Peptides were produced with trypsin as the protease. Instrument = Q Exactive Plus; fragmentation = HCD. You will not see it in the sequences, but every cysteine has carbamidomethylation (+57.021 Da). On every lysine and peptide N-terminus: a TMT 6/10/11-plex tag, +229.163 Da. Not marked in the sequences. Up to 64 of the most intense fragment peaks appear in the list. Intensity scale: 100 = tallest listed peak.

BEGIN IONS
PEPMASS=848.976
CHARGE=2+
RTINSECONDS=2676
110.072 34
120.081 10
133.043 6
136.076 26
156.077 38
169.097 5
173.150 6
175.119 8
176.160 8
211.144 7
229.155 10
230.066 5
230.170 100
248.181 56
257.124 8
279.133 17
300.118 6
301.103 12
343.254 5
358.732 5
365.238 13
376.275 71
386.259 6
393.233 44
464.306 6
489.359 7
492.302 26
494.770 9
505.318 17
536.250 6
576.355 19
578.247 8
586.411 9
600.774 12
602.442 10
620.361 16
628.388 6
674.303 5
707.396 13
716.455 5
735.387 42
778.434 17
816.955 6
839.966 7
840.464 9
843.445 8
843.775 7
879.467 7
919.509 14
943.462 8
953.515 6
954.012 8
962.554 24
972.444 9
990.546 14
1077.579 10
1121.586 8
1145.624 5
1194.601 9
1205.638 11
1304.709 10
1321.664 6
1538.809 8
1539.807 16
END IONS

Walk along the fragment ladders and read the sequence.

The precursor at m/z 848.976 with charge 2+ has a neutral mass of 1695.937 Da.

Here is the y series, read from the C-terminus and starting from water plus a proton (19.018):
y1 376.275: +357.257 = K(+229.16)
y2 505.318: +129.043 = E
y3 576.355: +71.037 = A
y4 707.396: +131.041 = M
y5 778.434: +71.038 = A
y7 962.554: +184.120 = tentatively A + L/I, order unknown
y8 1077.579: +115.025 = D
y9 1205.638: +128.059 = Q
y10 1304.709: +99.071 = V
Last y ion to whole peptide (MH+): 392.24 = Y with the terminal +229.16

Reading from the N-terminal end, the b series starts at a proton (1.007):
b1 393.233: +392.226 = Y with the terminal +229.16
b2 492.302: +99.069 = V
b3 620.361: +128.059 = Q
b4 735.387: +115.026 = D
b6 919.509: +184.122 = tentatively A + L/I, order unknown
b7 990.546: +71.037 = A
b8 1121.586: +131.040 = M
b10 1321.664: +200.078 = tentatively A + E, order unknown
How far from the last b ion to MH+ minus water? 357.27 = K(+229.16)

So far the sequence reads YVQD<gap 184.122>AMAEK, with masses in place of the unread parts.

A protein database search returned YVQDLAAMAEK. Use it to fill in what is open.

Gap 184.122 -> LA (184.121)
Peptide mass: 1695.927 Da (calculated).

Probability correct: 99%
Labelled peaks: whole tag (230.170) | y1+ (376.275) | b1+ (393.233) | b4+ (735.387) | b2+ (492.302) | immonium Y (136.076) | y7+ (962.554) | y3+ (576.355) | y2+ (505.318) | y5+ (778.434) | b3+ (620.361) | b7+ (990.546) | b6+ (919.509) | a1+ (365.238) | y4+ (707.396) | y9+ (1205.638) | y8+ (1077.579) | y10+ (1304.709) | prec-NH3++ (840.464) | b8+ (1121.586) | prec-H2O++ (839.966) | b10+ (1321.664) | a2+ (464.306)